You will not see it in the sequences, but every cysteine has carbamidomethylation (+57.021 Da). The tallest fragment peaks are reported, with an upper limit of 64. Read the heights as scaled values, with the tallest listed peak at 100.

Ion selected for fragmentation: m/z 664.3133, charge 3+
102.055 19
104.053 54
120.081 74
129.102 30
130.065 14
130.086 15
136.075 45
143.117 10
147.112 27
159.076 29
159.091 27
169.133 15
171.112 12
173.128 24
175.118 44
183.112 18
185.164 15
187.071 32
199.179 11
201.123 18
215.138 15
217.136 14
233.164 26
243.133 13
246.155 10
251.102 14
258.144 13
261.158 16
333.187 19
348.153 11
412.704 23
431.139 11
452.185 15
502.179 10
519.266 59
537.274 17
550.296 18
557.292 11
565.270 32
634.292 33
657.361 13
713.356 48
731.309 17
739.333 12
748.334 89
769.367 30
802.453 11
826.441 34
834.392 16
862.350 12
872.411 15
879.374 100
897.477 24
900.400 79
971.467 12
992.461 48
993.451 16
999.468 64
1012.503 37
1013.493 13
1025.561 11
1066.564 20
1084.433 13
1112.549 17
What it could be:
* AQDHIFGMVLMNDWSAR (confident, 99%)
PTMs: none
Elemental formula: C87H131N25O25S2
Calculated monoisotopic mass: 1989.9189 Da
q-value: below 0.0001
Measured neutral mass: 1989.918 Da
Peak labels: immonium M 104.05; immonium F 120.08; int(SA) 159.08; immonium W 159.09; y1 175.12; int(IF-CO) 233.16; y2 246.16; int(IF) 261.16; y3 333.19; b4 452.19; y4 519.27; a5 537.27; b5 565.27; y5 634.29; y6-NH3 731.31; y6 748.33; b7 769.37; y7-NH3 862.35; a8 872.41; y7 879.37; b8 900.40; a9 971.47; y8 992.46; b9 999.47; b10 1112.55
Likely also present: DAEDALYFLDR [z=2] - b2 187.07; b4 431.14; b5 502.18; y4 550.30; y5 713.36; y6 826.44; y7 897.48; y8 1012.50

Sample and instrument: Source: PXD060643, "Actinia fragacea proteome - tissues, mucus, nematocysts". The biological material was derived from Actinia fragacea. Recorded for this sample: material: nematocysts; extract: SDT buffer protein extract, trypsin digest. Digested with trypsin. The mass spectrometer was Q Exactive HF.